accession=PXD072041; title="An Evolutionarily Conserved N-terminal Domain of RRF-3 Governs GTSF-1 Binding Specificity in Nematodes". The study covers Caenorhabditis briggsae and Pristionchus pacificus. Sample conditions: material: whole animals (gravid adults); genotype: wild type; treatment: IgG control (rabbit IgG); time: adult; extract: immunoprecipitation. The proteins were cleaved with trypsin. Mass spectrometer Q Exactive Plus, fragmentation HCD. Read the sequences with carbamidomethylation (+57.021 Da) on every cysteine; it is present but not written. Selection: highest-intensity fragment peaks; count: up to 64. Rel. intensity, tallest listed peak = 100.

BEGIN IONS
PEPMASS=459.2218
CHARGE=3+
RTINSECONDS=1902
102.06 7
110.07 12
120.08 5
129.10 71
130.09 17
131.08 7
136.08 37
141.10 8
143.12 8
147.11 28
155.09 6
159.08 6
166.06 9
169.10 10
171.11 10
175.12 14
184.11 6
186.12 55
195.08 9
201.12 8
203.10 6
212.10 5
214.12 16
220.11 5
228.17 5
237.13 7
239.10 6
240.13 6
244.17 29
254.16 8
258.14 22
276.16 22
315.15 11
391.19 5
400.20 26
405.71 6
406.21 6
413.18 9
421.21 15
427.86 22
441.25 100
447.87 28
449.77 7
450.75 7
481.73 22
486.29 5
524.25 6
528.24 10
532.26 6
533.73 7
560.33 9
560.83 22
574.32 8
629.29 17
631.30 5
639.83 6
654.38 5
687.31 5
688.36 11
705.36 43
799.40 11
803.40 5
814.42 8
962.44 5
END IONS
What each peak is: 147.11 = y1 +K, 276.16 = y2 +E, 391.19 = y3 +D, 528.24 = y4 +H, 629.29 = y5 +T, 315.15 = y5^2, 799.40 = y7 +GI, 400.20 = y7^2, 481.73 = y8^2 +Y, 532.26 = y9^2 +T, 631.30 = y11^2 +PT, 421.21 = y11^3, 212.10 = b2 +NP, 129.10 = y1-18, 130.09 = y1-17, 258.14 = y2-18, 195.08 = b2-17, 184.11 = a2, 102.06 = E immonium, 110.07 = H immonium, 136.08 = Y immonium
Candidate sequences:
1. NPTTYGITHDEK | almost certain, 99%
PTMs: none | Calculated mass: 1374.6416 Da | Precursor error: +1.5 ppm | Intensity explained: 39% | Cleavages seen: 10 of 11 | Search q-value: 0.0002 | Organism: Pristionchus pacificus | Neutral mass: 1374.644 Da | Stretches of unproven order: G6-I7